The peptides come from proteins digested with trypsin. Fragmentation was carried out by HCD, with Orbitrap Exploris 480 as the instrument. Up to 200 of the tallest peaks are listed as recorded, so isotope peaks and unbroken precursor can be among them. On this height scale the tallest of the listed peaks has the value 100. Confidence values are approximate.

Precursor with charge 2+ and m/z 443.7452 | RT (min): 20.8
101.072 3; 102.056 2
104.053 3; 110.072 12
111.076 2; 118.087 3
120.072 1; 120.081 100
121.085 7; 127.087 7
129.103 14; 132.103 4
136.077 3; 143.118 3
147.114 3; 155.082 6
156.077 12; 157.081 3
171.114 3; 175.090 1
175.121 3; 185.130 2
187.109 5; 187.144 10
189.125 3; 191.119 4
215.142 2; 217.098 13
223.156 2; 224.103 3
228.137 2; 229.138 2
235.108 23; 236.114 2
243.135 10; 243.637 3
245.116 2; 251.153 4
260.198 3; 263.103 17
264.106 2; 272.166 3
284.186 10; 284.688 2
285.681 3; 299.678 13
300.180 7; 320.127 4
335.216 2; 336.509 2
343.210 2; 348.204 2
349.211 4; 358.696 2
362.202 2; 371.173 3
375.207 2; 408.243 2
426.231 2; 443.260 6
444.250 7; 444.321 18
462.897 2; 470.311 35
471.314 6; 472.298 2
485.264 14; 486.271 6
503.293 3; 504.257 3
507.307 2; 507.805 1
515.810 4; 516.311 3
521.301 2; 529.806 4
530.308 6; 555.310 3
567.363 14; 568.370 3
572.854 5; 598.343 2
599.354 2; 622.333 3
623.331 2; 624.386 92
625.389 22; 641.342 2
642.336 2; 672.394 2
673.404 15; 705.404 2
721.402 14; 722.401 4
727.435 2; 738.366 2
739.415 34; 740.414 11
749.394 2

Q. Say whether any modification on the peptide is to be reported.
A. None.

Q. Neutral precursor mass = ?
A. In daltons, 885.476, from (m/z − 1.00728) × 2.

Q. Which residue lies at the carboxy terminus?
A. Valine [V].

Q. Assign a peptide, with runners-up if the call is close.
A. FDGPPRVV
Confidence: probable

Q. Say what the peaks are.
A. 118.087 y1+, 120.081 imm(F), 121.085 imm(F) iso1, 127.087 int. GP-CO, 155.082 int. GP, 235.108 a2+, 236.114 a2+ iso1, 263.103 b2+, 264.106 b2+ iso1, 284.186 y5++, 284.688 y5++ iso1, 320.127 b3+, 470.311 y4+, 471.314 y4+ iso1, 567.363 y5+, 568.370 y5+ iso1, 624.386 y6+, 625.389 y6+ iso1, 721.402 y7-H2O+, 722.401 y7-H2O+ iso1, 739.415 y7+, 740.414 y7+ iso1

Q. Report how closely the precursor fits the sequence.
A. The calculated value is m/z 443.7427, and the resulting error is +5.6 ppm.